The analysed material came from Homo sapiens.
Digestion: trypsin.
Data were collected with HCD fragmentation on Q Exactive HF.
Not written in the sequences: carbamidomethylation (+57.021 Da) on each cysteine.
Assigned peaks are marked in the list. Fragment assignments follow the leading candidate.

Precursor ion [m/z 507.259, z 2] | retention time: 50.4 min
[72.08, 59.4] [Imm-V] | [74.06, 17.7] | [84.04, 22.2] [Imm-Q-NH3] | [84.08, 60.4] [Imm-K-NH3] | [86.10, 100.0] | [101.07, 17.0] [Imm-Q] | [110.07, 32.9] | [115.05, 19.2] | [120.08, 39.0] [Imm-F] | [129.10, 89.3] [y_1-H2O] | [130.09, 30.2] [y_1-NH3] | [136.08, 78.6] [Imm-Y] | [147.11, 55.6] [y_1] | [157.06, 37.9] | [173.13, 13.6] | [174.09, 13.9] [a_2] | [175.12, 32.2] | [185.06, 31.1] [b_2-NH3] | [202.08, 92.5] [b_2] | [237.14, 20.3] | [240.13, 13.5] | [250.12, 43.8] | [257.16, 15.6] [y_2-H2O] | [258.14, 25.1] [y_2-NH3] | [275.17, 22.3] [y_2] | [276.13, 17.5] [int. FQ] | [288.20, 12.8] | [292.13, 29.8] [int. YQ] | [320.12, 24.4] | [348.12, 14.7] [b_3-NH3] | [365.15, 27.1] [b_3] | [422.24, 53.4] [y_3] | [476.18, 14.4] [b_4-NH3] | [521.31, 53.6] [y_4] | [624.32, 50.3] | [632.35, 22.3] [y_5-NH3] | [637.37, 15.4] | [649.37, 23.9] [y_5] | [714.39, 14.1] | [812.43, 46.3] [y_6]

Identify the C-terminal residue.
That is lysine (K).

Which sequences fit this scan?
SNYQVFQK (very high, 99%)

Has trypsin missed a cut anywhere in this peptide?
None.

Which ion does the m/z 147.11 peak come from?
The peak at m/z 147.11 is the ion y_1, which here means the last residue (K), charge 1+.

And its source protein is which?
Mediator of RNA polymerase II transcription subunit 27 (MED27, Q6P2C8), residues 234 to 241.

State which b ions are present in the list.
b2 and b3.